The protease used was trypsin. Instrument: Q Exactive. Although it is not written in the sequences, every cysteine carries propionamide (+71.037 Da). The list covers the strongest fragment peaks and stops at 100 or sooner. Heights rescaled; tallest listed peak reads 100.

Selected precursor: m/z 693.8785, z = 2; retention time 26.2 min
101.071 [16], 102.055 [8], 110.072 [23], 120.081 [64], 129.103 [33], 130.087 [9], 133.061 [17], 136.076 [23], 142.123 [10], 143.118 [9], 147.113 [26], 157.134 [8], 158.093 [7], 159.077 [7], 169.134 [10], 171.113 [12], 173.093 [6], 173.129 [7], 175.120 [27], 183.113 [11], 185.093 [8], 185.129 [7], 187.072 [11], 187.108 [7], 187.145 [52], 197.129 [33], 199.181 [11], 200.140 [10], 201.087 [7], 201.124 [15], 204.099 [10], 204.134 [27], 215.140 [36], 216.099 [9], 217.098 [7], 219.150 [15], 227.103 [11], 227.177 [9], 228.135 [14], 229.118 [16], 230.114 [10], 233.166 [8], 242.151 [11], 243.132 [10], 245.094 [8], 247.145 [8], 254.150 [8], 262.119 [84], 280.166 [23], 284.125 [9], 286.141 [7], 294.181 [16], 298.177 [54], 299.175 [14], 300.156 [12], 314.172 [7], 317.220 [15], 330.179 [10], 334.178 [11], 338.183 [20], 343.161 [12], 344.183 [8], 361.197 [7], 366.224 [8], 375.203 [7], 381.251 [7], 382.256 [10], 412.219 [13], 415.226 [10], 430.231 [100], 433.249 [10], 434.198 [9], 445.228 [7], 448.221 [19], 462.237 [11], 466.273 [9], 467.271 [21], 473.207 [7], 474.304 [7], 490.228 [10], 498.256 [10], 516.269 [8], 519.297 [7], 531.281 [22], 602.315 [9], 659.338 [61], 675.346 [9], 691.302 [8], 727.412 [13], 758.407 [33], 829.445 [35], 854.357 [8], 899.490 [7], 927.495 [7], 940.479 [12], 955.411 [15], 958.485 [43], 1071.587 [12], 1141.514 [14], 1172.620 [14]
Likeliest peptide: ITTIEAVGATPEGK, 99%
Modified residues: none
Elemental formula: C60H103N15O22
Calculated mass: 1385.7402 Da
Mass error: +1.6 ppm
Share of listed intensity explained: 43%
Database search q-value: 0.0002
Neutral mass: 1385.742 Da
Annotation: 430.231 (y(4)), 659.338 (y(7)), 298.177 (b(3)-H2O), 187.145 (a(2)), 958.485 (y(10)), 215.140 (b(2)), 829.445 (y(9)), 129.103 (y(1)-H2O), 197.129 (b(2)-H2O), 758.407 (y(8)), 204.134 (y(2)), 147.113 (y(1)), 531.281 (y(5)), 228.135 (internal AVG), 1172.620 (y(12)), 412.219 (y(4)-H2O), 300.156 (internal EAV), 940.479 (y(10)-H2O), 230.114 (internal GAT), 415.226 (y(9)++), 130.087 (y(1)-NH3), 602.315 (y(6)), 284.125 (internal PEG), 344.183 (internal TIE), 102.055 (immonium E), 445.228 (internal TTIE), 314.172 (internal IEA), 187.108 (y(2)-NH3)